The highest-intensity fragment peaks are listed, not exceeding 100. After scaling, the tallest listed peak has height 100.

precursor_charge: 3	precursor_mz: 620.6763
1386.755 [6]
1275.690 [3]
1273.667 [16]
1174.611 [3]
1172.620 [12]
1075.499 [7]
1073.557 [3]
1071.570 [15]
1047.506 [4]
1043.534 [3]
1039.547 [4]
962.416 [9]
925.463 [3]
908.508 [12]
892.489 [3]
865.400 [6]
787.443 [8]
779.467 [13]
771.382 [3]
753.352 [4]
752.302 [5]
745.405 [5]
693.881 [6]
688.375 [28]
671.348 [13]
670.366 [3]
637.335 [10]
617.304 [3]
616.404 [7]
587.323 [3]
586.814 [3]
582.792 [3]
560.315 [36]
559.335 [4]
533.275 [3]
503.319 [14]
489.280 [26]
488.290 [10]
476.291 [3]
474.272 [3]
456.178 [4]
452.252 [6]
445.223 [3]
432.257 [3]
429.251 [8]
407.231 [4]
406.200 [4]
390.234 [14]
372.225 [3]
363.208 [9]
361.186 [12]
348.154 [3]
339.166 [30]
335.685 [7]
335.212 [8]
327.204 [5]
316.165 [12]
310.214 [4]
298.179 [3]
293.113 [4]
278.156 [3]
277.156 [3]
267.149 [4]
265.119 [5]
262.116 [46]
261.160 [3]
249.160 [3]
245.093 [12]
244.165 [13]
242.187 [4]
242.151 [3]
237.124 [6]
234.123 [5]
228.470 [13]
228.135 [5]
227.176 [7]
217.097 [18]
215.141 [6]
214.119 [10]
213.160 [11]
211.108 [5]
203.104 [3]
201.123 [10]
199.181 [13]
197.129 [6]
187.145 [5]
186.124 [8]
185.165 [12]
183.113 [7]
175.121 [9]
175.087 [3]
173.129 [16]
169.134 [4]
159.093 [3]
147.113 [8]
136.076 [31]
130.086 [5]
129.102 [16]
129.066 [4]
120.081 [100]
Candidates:
1. FNVLLTTYEYIIKDK [99%]
Modified residues: none; Molecular formula: C89H138N18O25; Explained intensity: 42%; Cleavages seen: 12 of 14; Observed mass: 1859.007 Da
Marked peaks:
147.113  y1+ +K
390.234  y3+ +KD
503.319  y4+ +I
616.404  y5+ +I
779.467  y6+ +Y
908.508  y7+ +E
1071.570  y8+ +Y
1172.620  y9+ +T
586.814  y9++
1273.667  y10+ +T
637.335  y10++
1386.755  y11+ +L
693.881  y11++
262.116  b2+ +FN
361.186  b3+ +V
474.272  b4+ +L
129.102  y1-H2O+
130.086  y1-NH3+
372.225  y3-H2O+
245.093  b2-NH3+
234.123  a2+
327.204  internal NVL
406.200  internal EYI
456.178  internal YEY
120.081  F immonium
136.076  Y immonium

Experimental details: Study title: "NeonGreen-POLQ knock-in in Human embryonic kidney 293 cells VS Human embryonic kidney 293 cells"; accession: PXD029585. Organism(s): Homo sapiens. Sample conditions: strain: HEK-293T; material: nuclear extract; extract: mNeonGreen-Trap immunoprecipitation. The digest was prepared with trypsin. Mass spectrometer: Orbitrap Exploris 480. Fragmentation method: HCD.